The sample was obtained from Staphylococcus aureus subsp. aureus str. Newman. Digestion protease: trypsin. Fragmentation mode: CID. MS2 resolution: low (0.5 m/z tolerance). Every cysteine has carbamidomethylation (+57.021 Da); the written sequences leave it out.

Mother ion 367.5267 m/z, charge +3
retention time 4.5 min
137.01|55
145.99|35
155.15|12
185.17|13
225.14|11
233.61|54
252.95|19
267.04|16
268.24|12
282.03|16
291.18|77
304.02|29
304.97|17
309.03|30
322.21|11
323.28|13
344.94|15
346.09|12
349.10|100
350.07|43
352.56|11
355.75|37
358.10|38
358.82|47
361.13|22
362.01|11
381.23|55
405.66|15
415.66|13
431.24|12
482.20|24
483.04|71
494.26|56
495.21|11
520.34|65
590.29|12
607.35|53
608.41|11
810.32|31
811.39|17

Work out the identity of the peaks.
155.15: y1+ | 520.34: y4+ | 607.35: y5+ | 304.02: y5++ | 482.20: y8++ | 322.21: y8+++ | 381.23: b3+ | 494.26: b4+ | 810.32: b7+ | 405.66: b7++ | 590.29: y5-NH3+ | 225.14: a2+ | 291.18: y2+ or b5++ | 495.21: b4+ isotope | 608.41: y5+ isotope | 811.39: b7+ isotope

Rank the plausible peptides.
HDQISNDK(+8)K(+8), probability 99%

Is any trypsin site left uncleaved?
Missed cleavages: none.

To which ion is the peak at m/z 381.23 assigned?
Peak m/z 381.23 -> b3+: the first 3 residues (HDQ), charge 1+.

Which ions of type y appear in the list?
y1, y4, y5 and y8.